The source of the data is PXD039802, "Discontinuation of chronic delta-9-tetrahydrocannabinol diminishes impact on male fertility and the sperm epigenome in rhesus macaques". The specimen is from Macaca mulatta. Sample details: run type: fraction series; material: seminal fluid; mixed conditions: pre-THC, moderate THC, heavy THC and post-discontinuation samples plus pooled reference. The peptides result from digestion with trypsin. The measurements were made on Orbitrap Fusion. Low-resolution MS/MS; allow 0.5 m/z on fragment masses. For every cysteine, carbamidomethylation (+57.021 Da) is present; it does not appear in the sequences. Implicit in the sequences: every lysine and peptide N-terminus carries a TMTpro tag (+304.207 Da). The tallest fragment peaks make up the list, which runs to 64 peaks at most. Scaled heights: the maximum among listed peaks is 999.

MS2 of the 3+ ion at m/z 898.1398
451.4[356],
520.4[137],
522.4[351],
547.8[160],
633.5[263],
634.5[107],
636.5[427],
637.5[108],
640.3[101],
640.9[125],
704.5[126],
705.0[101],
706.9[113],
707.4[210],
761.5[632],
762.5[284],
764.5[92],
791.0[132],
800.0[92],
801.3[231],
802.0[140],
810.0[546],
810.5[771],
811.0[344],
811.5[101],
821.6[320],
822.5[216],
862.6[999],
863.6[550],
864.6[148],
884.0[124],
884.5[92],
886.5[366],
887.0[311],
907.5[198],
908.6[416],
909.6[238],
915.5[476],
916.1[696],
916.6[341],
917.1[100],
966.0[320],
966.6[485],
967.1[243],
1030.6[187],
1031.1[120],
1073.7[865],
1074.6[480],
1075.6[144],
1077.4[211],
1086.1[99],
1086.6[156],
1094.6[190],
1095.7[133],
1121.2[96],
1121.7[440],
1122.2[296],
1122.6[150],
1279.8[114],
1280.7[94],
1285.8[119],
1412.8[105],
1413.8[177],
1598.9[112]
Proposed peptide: SQIQTPN[Deamidated]PNQGQWSGQNAK
Estimated confidence: speculative
Lower-ranked matches: SQIQTPNPN[Deamidated]QGQWSGQNAK (speculative); SQIQ[Deamidated]TPNPNQGQWSGQNAK (speculative); SQ[Deamidated]IQTPNPNQGQWSGQNAK (speculative)
Neutral mass: 2691.398 Da
Ions assigned (top candidate):
451.4[356] y(1),
520.4[137] b(2),
522.4[351] y(2),
547.8[160] y(7)^2+,
633.5[263] b(3),
634.5[107] b(3) isotope,
636.5[427] y(3),
637.5[108] y(3) isotope,
640.3[101] y(9)^2+,
640.9[125] ?,
704.5[126] y(10)^2+,
705.0[101] ?,
706.9[113] ?,
707.4[210] b(10)^2+,
761.5[632] b(4) or y(11)^2+,
762.5[284] ?,
764.5[92] y(4),
791.0[132] b(12)-H2O^2+,
800.0[92] b(12)^2+,
801.3[231] ?,
802.0[140] ?,
810.0[546] y(12)^2+,
810.5[771] ?,
811.0[344] ?,
811.5[101] ?,
821.6[320] y(5),
822.5[216] y(5) isotope,
862.6[999] b(5),
863.6[550] b(5) isotope,
864.6[148] ?,
884.0[124] b(13)-H2O^2+,
884.5[92] ?,
886.5[366] ?,
887.0[311] ?,
907.5[198] ?,
908.6[416] y(6),
909.6[238] y(6) isotope,
915.5[476] ?,
916.1[696] y(14)^2+,
916.6[341] ?,
917.1[100] ?,
966.0[320] ?,
966.6[485] y(15)^2+,
967.1[243] ?,
1030.6[187] y(16)^2+,
1031.1[120] ?,
1073.7[865] ?,
1074.6[480] ?,
1075.6[144] ?,
1077.4[211] ?,
1086.1[99] b(17)^2+,
1086.6[156] ?,
1094.6[190] y(7),
1095.7[133] y(7) isotope,
1121.2[96] ?,
1121.7[440] b(18)^2+,
1122.2[296] ?,
1122.6[150] ?,
1279.8[114] y(9),
1280.7[94] y(9) isotope,
1285.8[119] b(9),
1412.8[105] ?,
1413.8[177] b(10),
1598.9[112] b(12)